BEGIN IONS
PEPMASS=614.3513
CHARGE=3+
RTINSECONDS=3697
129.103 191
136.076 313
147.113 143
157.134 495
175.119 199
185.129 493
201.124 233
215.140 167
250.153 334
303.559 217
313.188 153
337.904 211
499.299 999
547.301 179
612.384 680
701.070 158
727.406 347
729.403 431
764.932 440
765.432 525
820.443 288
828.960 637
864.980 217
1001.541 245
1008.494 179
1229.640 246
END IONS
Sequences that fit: {"LAQAGYRAVAIDLPGLGR": "good, 90%"}
Mods: none | Calculated monoisotopic mass: 1840.0319 Da | Precursor error: +0.1 ppm | Intensity explained: 78% | Taxon: Bos taurus | Order not shown by the fragments: L1-A2, G5-A10, P14-G17
Matched peaks: 499.30: y5, 612.38: y6, 828.96: y16^2, 765.43: y15^2+i, 157.13: a2, 185.13: b2, 764.93: y15^2, 729.40: y14^2, 727.41: y7, 250.15: y5^2, 136.08: imm. Y, 820.44: y16-17^2, 1229.64: b12, 1001.54: b10, 175.12: y1, 313.19: b3

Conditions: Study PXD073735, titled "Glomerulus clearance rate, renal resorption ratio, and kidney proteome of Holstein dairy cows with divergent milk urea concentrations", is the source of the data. The sample derives from Bos taurus. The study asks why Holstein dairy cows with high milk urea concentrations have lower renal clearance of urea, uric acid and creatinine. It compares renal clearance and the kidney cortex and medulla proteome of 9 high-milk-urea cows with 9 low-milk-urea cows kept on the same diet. The sample: strain: German Holstein; material: kidney cortex and medulla; medium: total mixed ration, 15% crude protein. Proteins were proteolysed with trypsin. Spectrometer: Q Exactive HF.